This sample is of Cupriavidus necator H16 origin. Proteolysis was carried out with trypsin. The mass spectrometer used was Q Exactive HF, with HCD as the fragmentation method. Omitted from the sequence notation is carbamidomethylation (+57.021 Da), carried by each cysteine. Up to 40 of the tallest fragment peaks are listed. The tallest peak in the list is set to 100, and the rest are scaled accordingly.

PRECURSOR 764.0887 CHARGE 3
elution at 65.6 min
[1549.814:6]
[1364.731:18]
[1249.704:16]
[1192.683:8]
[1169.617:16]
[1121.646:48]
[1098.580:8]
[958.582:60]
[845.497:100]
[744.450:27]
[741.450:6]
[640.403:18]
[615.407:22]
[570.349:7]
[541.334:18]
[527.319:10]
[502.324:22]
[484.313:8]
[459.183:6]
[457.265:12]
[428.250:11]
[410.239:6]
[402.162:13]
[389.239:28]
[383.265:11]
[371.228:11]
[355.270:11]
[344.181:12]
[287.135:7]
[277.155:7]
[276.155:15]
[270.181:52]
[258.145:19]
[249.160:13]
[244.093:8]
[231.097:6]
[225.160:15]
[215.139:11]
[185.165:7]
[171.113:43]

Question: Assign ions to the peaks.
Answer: y2 = 276.155, y3 = 389.239, y4 = 502.324, y5 = 615.407, y6 = 744.450, y7 = 845.497, y8 = 958.582, y9 = 1121.646, y10 = 1192.683, y11 = 1249.704, y12 = 1364.731, y14 = 1549.814, b2 = 171.113, b3 = 270.181, b4 = 383.265, b5 = 484.313, b6 = 541.334, b7 = 640.403, b8 = 741.450, b12 = 1098.580, b13 = 1169.617, y2-H2O = 258.145, y3-H2O = 371.228, a4 = 355.270, internal-IT = 215.139, internal-TE = 231.097, internal-QD = 244.093, internal-YL-CO = 249.160, internal-YL = 277.155, internal-TGQ = 287.135, internal-LTE = 344.181, internal-TGQD = 402.162, internal-LTEL = 457.265

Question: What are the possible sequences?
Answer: VAVITGVTGQDGAYLTELLLEK 0.99

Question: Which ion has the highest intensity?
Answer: m/z 845.497 is identified as y7, representing the last 7 residues (TELLLEK), charge 1+.